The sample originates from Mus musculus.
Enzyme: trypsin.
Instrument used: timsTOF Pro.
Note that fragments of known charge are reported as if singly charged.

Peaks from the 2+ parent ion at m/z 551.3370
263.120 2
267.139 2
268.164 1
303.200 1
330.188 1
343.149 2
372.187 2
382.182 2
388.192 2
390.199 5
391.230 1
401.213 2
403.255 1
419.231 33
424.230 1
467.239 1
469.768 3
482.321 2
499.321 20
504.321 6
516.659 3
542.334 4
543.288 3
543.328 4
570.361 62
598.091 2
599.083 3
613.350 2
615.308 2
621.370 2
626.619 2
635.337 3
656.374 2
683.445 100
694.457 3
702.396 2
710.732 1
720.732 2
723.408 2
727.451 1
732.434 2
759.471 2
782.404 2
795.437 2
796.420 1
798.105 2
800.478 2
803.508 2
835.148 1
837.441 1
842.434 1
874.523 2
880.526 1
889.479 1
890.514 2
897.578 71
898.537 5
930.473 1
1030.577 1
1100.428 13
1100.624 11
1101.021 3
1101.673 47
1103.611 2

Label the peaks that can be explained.
y3 +VGK 303.20; y5 +PV 499.32; y6 +A 570.36; y7 +L 683.45; y8 +K(+86.04) 897.58; b3 +GFK(+86.04) 419.23; b8 898.54; b3-H2O 401.21; b8-H2O 880.53; b9-NH3²⁺ 469.77; a3 391.23; prec-H2O²⁺ 542.33; prec 1101.67; int(APV) 268.16

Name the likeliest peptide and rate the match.
GFK(+86.04)LAPVVGK
ID confidence: probable

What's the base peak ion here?
The annotation at m/z 683.445 is y7, which stands for the last 7 residues (LAPVVGK), charge 1+.